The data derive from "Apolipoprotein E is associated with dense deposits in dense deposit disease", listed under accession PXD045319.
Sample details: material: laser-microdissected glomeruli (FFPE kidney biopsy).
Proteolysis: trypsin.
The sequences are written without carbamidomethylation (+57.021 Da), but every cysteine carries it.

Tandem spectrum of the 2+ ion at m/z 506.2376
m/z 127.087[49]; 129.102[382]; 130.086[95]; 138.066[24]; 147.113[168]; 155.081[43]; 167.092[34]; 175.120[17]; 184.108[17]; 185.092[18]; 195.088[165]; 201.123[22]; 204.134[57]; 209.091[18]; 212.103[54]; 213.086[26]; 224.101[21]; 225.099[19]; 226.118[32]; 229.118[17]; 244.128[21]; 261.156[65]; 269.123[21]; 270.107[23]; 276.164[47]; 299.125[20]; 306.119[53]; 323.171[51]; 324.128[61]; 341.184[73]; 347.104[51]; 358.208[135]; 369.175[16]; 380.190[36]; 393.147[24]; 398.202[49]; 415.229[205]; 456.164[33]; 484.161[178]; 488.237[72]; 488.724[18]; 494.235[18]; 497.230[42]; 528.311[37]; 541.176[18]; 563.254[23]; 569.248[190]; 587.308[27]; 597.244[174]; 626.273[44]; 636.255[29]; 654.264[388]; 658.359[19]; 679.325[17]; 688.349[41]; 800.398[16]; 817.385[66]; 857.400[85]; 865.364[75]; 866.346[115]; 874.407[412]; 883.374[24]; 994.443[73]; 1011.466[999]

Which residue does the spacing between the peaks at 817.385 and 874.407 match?
The gap amounts to 57.022; the matching residue is glycine (G) at residue mass 57.021.

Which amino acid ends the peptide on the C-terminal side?
K, that is, lysine.

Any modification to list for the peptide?
None.

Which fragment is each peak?
147.113 y1 +K | 261.156 y2 +N | 358.208 y3 +P | 415.229 y4 +G | 528.311 y5 +I | 688.349 y6 +C | 817.385 y7 +E | 874.407 y8 +G | 195.088 b2 +HG | 324.128 b3 +E | 484.161 b4 +C | 597.244 b5 +I | 299.125 b5(2+) | 654.264 b6 +G | 865.364 b8 +PN | 129.102 y1-H2O | 130.086 y1-NH3 | 244.128 y2-NH3 | 341.184 y3-NH3 | 398.202 y4-NH3 | 306.119 b3-H2O | 636.255 b6-H2O | 167.092 a2 | 456.164 a4 | 569.248 a5 | 626.273 a6 | 497.230 precursor-H2O(2+) | 1011.466 precursor | 127.087 internal GP-CO | 155.081 internal GP | 184.108 internal PN-CO | 212.103 internal PN | 269.123 internal GPN | 347.104 internal GEC

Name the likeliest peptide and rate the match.
HGECIGPNK
Confidence: confident

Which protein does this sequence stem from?
Nephronectin (NPNT, Q6UXI9), residues 66 to 74.